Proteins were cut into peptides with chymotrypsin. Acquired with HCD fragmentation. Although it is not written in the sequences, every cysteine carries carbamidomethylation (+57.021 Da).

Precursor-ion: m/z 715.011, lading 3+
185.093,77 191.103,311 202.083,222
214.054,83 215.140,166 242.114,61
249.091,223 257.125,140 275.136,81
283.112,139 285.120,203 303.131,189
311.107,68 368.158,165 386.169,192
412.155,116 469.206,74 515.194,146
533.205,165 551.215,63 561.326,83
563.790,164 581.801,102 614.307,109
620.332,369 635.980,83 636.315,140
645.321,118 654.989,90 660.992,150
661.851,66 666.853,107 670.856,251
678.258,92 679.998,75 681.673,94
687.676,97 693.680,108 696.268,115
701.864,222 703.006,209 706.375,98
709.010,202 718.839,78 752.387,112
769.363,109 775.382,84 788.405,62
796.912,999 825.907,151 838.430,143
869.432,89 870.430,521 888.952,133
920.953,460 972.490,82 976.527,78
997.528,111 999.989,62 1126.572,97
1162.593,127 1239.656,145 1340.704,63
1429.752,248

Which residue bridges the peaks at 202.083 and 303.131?
Gap 101.048: threonine (T), residue mass 101.048.

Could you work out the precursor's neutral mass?
The expression (m/z − 1.00728) × 3 evaluates to 2142.011 Da.

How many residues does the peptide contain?
The peptide is 20 residues long.

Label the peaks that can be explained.
796.912: y14²⁺, 870.430: y15²⁺, 920.953: y16²⁺, 191.103: y2, 1429.752: y13, 249.091: internal-TM[Oxidation], 202.083: b3, 285.120: b4-H2O, 709.010: prec-H2O³⁺, 386.169: b5-H2O, 303.131: b4, 215.140: internal-IT, 533.205: b6-H2O, 838.430: y15-CH4SO²⁺, 283.112: internal-M[Oxidation]Y-CO, 888.952: y16-CH4SO²⁺, 1162.593: y10, 412.155: internal-TM[Oxidation]Y, 696.268: b7-H2O, 693.680: prec-CH4SO³⁺, 666.853: y12²⁺, 581.801: y10²⁺, 706.375: y13-H2O²⁺, 561.326: y5, 275.136: a4, 976.527: y8, 311.107: internal-M[Oxidation]Y, 551.215: b6, 788.405: y14-NH3²⁺, 999.989: y18²⁺

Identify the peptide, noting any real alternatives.
SGGTTM[Oxidation]YPGIADRMQKEITA (secure)

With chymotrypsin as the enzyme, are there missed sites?
No site was missed.